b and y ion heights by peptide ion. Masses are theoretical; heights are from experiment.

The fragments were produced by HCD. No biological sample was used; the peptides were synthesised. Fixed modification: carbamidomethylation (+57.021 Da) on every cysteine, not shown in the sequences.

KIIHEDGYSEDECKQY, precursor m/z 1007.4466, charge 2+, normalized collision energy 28
310.140 : 7 y2; 355.270 : 16 b3; 438.235 : 17 y3; 492.329 : 19 b4;
598.265 : 17 y4; 621.372 : 18 b5; 727.308 : 13 y5; 736.399 : 31 b6;
788.833 : 9 b13²⁺; 830.315 : 17 y13²⁺; 852.880 : 57 b14²⁺; 886.857 : 32 y14²⁺;
916.910 : 100 b15²⁺; 956.484 : 18 b8; 1043.516 : 9 b9; 1172.558 : 11 b10;
1287.585 : 15 b11

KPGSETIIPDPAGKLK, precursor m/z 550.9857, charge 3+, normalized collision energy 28
147.113 : 2 y1; 226.155 : 1 b2; 260.197 : 1 y2; 300.653 : 1 b6²⁺;
307.205 : 31 y6²⁺; 357.195 : 4 b7²⁺; 364.719 : 1 y7²⁺; 388.292 : 1 y3;
413.245 : 83 y8²⁺; 445.313 : 5 y4; 462.263 : 1 b9²⁺; 469.787 : 9 y9²⁺;
499.251 : 2 b5; 516.350 : 4 y5; 600.299 : 21 b6; 613.403 : 69 y6;
696.380 : 3 b14²⁺; 713.383 : 100 b7; 728.430 : 10 y7; 752.922 : 1 b15²⁺;
761.927 : 4 y15²⁺; 825.483 : 83 y8; 826.467 : 78 b8; 938.567 : 2 y9;
1038.547 : 7 b10

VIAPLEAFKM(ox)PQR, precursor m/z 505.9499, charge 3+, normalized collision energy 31
175.119 : 5 y1; 200.619 : 1 y3²⁺; 213.160 : 38 b2; 274.136 : 1 y4²⁺;
284.197 : 5 b3; 303.178 : 1 y2; 338.184 : 1 y5²⁺; 400.230 : 14 y3;
411.718 : 1 y6²⁺; 447.237 : 3 y7²⁺; 511.758 : 11 y8²⁺; 547.266 : 9 y4;
568.300 : 11 y9²⁺; 607.336 : 1 b11²⁺; 616.826 : 69 y10²⁺; 652.345 : 100 y11²⁺;
675.361 : 8 y5; 708.887 : 10 y12²⁺; 822.429 : 8 y6; 841.482 : 1 b8;
893.466 : 10 y7; 1022.509 : 7 y8; 1135.593 : 4 y9; 1232.646 : 1 y10

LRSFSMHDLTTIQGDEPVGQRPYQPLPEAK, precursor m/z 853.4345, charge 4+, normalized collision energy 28
147.113 : 8 y1; 218.150 : 18 y2; 430.216 : 9 b7²⁺; 444.245 : 36 y4;
487.729 : 100 b8²⁺; 544.271 : 54 b9²⁺; 594.795 : 38 b10²⁺; 645.319 : 28 b11²⁺;
670.341 : 10 y18³⁺; 692.373 : 19 y12²⁺; 701.861 : 15 b12²⁺; 722.365 : 12 b6;
738.360 : 15 b20³⁺; 765.890 : 41 b13²⁺; 790.433 : 34 y14²⁺; 851.914 : 17 b15²⁺;
912.468 : 16 y16²⁺; 916.436 : 12 b16²⁺; 940.979 : 68 y17²⁺; 1005.008 : 73 y18²⁺;
1061.550 : 25 y19²⁺; 1112.074 : 16 y20²⁺; 1162.598 : 18 y21²⁺

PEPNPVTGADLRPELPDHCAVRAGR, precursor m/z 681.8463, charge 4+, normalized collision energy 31
175.119 : 5 y1; 227.103 : 27 b2; 303.178 : 1 y3; 324.155 : 2 b3;
380.189 : 3 y10³⁺; 395.211 : 1 y7²⁺; 438.198 : 2 b4; 463.741 : 38 y8²⁺;
569.780 : 2 y10²⁺; 582.978 : 29 y15³⁺; 621.320 : 3 y16³⁺; 626.322 : 7 y11²⁺;
634.320 : 2 b6; 664.006 : 11 y18³⁺; 672.849 : 6 b13²⁺; 697.689 : 28 y19³⁺;
730.711 : 9 y20³⁺; 737.370 : 2 b14²⁺; 739.370 : 5 y13²⁺; 763.062 : 100 y21³⁺;
801.077 : 14 y22³⁺; 833.428 : 49 y23³⁺; 873.963 : 6 y15²⁺; 876.442 : 3 y24³⁺;
1144.090 : 3 y21²⁺

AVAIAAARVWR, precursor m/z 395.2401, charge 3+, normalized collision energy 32
171.113 : 15 b2; 175.119 : 11 y1; 242.150 : 3 b3; 344.206 : 1 y5²⁺;
361.198 : 2 y2; 379.725 : 3 y6²⁺; 415.243 : 20 y7²⁺; 460.267 : 4 y3;
471.785 : 18 y8²⁺; 505.301 : 1 b10²⁺; 507.304 : 100 y9²⁺; 556.838 : 5 y10²⁺;
687.405 : 1 y5; 724.446 : 1 b8; 758.442 : 1 y6; 829.479 : 3 y7

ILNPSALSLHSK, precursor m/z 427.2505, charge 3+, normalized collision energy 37
147.113 : 12 y1; 186.106 : 1 y3²⁺; 227.175 : 49 b2; 234.145 : 47 y2;
286.164 : 2 y5²⁺; 341.218 : 31 b3; 342.706 : 5 y6²⁺; 371.204 : 100 y3;
470.267 : 23 y9²⁺; 484.288 : 27 y4; 571.320 : 88 y5; 684.404 : 45 y6;
755.441 : 43 y7; 842.473 : 63 y8; 939.526 : 21 y9

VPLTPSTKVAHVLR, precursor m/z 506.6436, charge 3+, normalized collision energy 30
175.119 : 6 y1; 197.128 : 17 b2; 262.669 : 4 y4²⁺; 288.203 : 3 y2;
298.187 : 3 y5²⁺; 310.213 : 5 b3; 347.722 : 4 y6²⁺; 387.271 : 5 y3;
411.260 : 7 b4; 411.769 : 2 y7²⁺; 412.747 : 4 b8²⁺; 462.293 : 7 y8²⁺;
497.800 : 2 b10²⁺; 505.809 : 9 y9²⁺; 524.330 : 10 y4; 554.335 : 100 y10²⁺;
566.330 : 1 b11²⁺; 595.367 : 16 y5; 604.859 : 69 y11²⁺; 661.401 : 29 y12²⁺;
694.436 : 14 y6; 709.928 : 23 y13²⁺; 822.531 : 3 y7; 824.488 : 3 b8;
923.578 : 3 y8; 1010.611 : 2 y9; 1107.663 : 7 y10; 1208.711 : 1 y11

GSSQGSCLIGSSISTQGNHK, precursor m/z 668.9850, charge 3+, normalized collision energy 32
145.061 : 24 b2; 147.113 : 40 y1; 284.172 : 7 y2; 386.191 : 11 y7²⁺;
455.236 : 27 y4; 486.249 : 7 y9²⁺; 558.276 : 26 y11²⁺; 583.295 : 11 y5;
614.818 : 33 y12²⁺; 671.360 : 8 y13²⁺; 684.342 : 21 y6; 751.375 : 28 y14²⁺;
771.374 : 100 y7; 794.891 : 11 y15²⁺; 823.402 : 64 y16²⁺; 884.458 : 30 y8;
971.490 : 33 y9; 1058.522 : 27 y10; 1115.544 : 100 y11; 1228.628 : 21 y12